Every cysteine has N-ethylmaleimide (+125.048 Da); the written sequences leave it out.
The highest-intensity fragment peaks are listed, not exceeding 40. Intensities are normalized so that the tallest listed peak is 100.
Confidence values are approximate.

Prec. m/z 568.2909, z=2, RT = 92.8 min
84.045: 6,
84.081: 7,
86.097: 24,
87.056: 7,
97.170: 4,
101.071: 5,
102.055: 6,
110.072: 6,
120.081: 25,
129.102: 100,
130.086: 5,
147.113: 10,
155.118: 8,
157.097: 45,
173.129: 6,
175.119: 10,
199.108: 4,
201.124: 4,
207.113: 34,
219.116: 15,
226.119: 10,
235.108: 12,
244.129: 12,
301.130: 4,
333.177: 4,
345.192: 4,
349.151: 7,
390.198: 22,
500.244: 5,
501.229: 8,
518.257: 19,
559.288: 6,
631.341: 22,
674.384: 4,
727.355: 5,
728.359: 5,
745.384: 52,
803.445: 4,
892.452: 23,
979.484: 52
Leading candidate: GVSFNIQGGEK
Match confidence: 0.99
Lower-ranked matches: none
PTMs: none
Elemental formula: C49H78N14O17
Calculated mass: 1134.5669 Da
Backbone bonds with an ion: 8 of 10
Protein's organism: Drosophila melanogaster
Stretches of unproven order: G1-V2, G9-E10
Peak labels:
84.045: 6 (imm. E-H2O),
84.081: 7 (imm. K-NH3),
86.097: 24 (imm. L/I),
87.056: 7 (imm. N),
97.170: 4 (unassigned),
101.071: 5 (imm. Q),
102.055: 6 (imm. E),
110.072: 6 (unassigned),
120.081: 25 (imm. F),
129.102: 100 (a2),
130.086: 5 (y1-NH3),
147.113: 10 (y1),
155.118: 8 (unassigned),
157.097: 45 (b2),
173.129: 6 (unassigned),
175.119: 10 (unassigned),
199.108: 4 (unassigned),
201.124: 4 (unassigned),
207.113: 34 (internal-SF-CO),
219.116: 15 (unassigned),
226.119: 10 (b3-H2O),
235.108: 12 (internal-SF),
244.129: 12 (b3),
301.130: 4 (unassigned),
333.177: 4 (y3),
345.192: 4 (unassigned),
349.151: 7 (internal-SFN),
390.198: 22 (y4),
500.244: 5 (y5-H2O),
501.229: 8 (y5-NH3),
518.257: 19 (y5),
559.288: 6 (prec-H2O++),
631.341: 22 (y6),
674.384: 4 (unassigned),
727.355: 5 (unassigned),
728.359: 5 (unassigned),
745.384: 52 (y7),
803.445: 4 (unassigned),
892.452: 23 (y8),
979.484: 52 (y9)

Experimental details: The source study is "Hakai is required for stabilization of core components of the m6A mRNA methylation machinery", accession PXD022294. The sample material stems from Drosophila melanogaster. Sample conditions: strain: S2R+; material: cells; genotype: control knockdown (lacZ dsRNA). The proteins had been digested by trypsin. Run on Q Exactive Plus, fragmented with HCD.